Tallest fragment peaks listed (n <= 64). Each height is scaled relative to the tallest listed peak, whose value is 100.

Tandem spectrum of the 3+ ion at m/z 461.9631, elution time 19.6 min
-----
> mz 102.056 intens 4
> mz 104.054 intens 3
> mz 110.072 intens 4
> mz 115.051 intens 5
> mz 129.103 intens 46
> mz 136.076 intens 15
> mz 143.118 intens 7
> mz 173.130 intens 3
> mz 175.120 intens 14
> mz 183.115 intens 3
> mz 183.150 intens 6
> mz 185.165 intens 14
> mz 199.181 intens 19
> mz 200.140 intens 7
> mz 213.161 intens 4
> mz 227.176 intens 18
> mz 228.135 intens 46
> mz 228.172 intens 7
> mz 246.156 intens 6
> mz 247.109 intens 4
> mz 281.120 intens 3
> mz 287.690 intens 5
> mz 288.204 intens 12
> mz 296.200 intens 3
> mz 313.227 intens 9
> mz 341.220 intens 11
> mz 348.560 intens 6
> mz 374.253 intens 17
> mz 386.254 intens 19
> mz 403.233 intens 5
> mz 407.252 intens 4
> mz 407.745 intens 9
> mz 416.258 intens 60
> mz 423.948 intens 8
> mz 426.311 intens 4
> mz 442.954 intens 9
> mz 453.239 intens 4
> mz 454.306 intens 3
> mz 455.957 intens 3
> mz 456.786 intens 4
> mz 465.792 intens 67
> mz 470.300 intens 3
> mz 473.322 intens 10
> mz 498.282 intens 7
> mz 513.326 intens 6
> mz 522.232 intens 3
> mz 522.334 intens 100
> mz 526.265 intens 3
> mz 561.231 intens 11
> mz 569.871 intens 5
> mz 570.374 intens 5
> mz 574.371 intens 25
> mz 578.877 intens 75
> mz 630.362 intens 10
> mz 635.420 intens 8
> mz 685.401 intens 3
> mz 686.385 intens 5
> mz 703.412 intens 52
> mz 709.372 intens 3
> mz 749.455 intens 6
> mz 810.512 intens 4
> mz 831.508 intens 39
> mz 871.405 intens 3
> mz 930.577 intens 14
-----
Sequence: GGLLLVKETVKAR
Reliability: confident, 99%
PTMs: none; Elemental formula: C62H114N18O17; Theoretical neutral mass: 1382.8609 Da; Precursor error: +4.7 ppm; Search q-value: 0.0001; Source protein: Large ribosomal subunit protein uL3 (rplC, A0A1M6G7L0); Neutral mass: 1382.867 Da; Order not fixed by the main ion series: none
Fragment ions: 102.056 imm(E); 115.051 b2; 175.120 y1; 185.165 LV-CO internal; 199.181 LL-CO internal; 200.140 a3; 213.161 LV internal; 227.176 LL internal; 228.135 b3; 228.172 VK internal; 246.156 y2; 287.690 y5^2; 313.227 a4; 341.220 b4; 374.253 y3; 386.254 y10^3; 407.252 y7-H2O^2; 407.745 y7-NH3^2; 416.258 y7^2; 423.948 y11^3; 426.311 a5; 442.954 y12^3; 454.306 b5; 455.957 parent-H2O^3; 456.786 y8-H2O^2; 465.792 y8^2; 470.300 LVKE internal; 473.322 y4; 513.326 y9-H2O^2; 522.334 y9^2; 569.871 b11^2; 570.374 b11^2 M+1; 574.371 y5; 578.877 y10^2; 635.420 y11^2; 685.401 y6-H2O; 686.385 y6-NH3; 703.412 y6; 810.512 b8; 831.508 y7; 930.577 y8

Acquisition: This one is from Desulfofundulus sp. TPOSR. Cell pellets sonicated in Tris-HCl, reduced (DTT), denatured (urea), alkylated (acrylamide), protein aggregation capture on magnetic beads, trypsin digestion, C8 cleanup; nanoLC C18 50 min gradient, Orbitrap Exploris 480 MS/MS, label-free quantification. The sample: strain: TPOSR (DSM 110707); genome: GCF_011393055.1; material: cells; treatment: lactate (20 mM) as electron donor; time: mid-exponential phase. Enzymatic digestion was performed using trypsin. The instrument in this experiment was Orbitrap Exploris 480; ions were fragmented by HCD.